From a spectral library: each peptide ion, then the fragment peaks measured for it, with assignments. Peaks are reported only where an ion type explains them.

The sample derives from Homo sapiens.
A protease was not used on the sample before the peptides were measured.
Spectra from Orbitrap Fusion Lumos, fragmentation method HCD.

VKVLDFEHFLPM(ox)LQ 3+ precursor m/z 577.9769
[110.071, 13] "imm. H", [120.081, 43] "imm. F", [130.050, 57] "y1-NH3", [147.076, 100] "y1", [211.144, 5] "b2-NH3", [228.170, 22] "b2"
[233.131, 2] "int(M(ox)L-CO)", [233.164, 27] "int(FL-CO)", [243.134, 8] "y2-NH3", [245.095, 47] "int(PM(ox))", [260.160, 33] "y2", [261.129, 4] "int(M(ox)L)"
[261.160, 10] "int(FL)", [309.228, 4] "b3-H2O", [327.239, 13] "b3", [358.179, 13] "int(LPM(ox))", [440.250, 4] "y4-CH4SO", [484.764, 9] "b8++"
[504.247, 10] "y4", [555.349, 4] "b5", [558.298, 27] "b9++", [614.840, 93] "b10++", [663.368, 13] "b11++", [728.375, 4] "b12-NH3++"
[736.885, 32] "b12++", [831.461, 2] "b7", [968.525, 9] "b8", [1098.569, 2] "b9-NH3", [1115.590, 10] "b9", [1200.672, 4] "a10"
[1228.673, 31] "b10"
Conf.: firm, 99%

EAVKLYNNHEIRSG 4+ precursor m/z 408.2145
[110.071, 32] "imm. H", [136.076, 100] "imm. Y", [173.092, 5] "a2", [183.076, 8] "b2-H2O", [228.171, 15] "int(VK)", [252.110, 4] "int(NH)"
[278.113, 6] "int(YN)", [319.174, 12] "y3", [349.683, 29] "y6++", [398.190, 6] "y7-NH3++", [410.241, 8] "b4-H2O", [414.246, 9] "y4-H2O"
[432.257, 44] "y4", [444.234, 15] "y11+++", [455.212, 25] "y8-NH3++", [463.726, 40] "y8++", [523.324, 41] "b5-H2O", [536.743, 18] "y9-NH3++"
[543.289, 5] "y5-H2O", [545.258, 58] "y9++", [561.299, 56] "y5", [593.287, 18] "y10-NH3++", [601.800, 52] "y10++", [657.329, 4] "y11-NH3++"
[657.830, 4] "y11-NH3++ M+1", [665.848, 21] "y11++", [698.359, 29] "y6", [812.402, 12] "y7", [909.417, 5] "y8-NH3", [926.445, 13] "y8"
Conf.: firm, 99%

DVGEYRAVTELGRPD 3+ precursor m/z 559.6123
[136.076, 8] "imm. Y", [187.071, 1] "int(GE)", [187.108, 57] "a2", [215.103, 9] "b2", [231.097, 5] "y2", [272.124, 1] "b3"
[444.220, 9] "y4", [506.238, 1] "int(GEYR)", [557.304, 10] "y5", [638.836, 18] "y11++", [668.340, 1] "y6-H2O", [686.347, 5] "y6"
[694.357, 2] "y12-H2O++", [703.356, 4] "y12++", [722.864, 4] "y13-H2O++", [731.868, 100] "y13++", [781.404, 1] "y14++", [787.395, 8] "y7"
[791.368, 3] "b7", [862.440, 1] "a8", [886.468, 1] "y8", [890.436, 2] "b8", [957.502, 2] "y9", [991.492, 1] "b9"
[1120.531, 2] "b10", [1215.612, 1] "b11-H2O"
Conf.: firm, 99%

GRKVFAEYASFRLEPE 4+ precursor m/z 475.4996
[120.081, 73] "imm. F", [130.050, 7] "y1-H2O", [136.076, 72] "imm. Y", [148.060, 13] "y1", [191.118, 9] "int(FA-CO)", [201.087, 11] "int(AE)"
[207.113, 15] "int(YA-CO)", [219.113, 12] "int(FA)", [227.103, 51] "y2-H2O", [235.107, 11] "int(YA)", [245.113, 100] "y2", [330.203, 13] "b6++"
[348.155, 6] "int(FAE)", [385.719, 10] "b7-H2O++", [391.208, 12] "int(SFR)", [394.724, 41] "b7++", [399.235, 6] "int(RLE)", [441.293, 11] "b4"
[467.251, 12] "b8-H2O++", [471.586, 67] "b12+++", [504.291, 6] "int(SFRL)", [509.281, 25] "b13+++", [511.775, 25] "b9++", [552.294, 63] "b14+++"
[588.363, 18] "b5", [631.408, 6] "a6", [659.399, 21] "b6", [706.876, 17] "b12++", [760.450, 7] "a7", [763.420, 8] "b13++"
[772.396, 5] "y6-H2O", [788.442, 44] "b7", [827.941, 11] "b14++", [877.435, 5] "y7", [951.504, 8] "b8"
Conf.: firm, 99%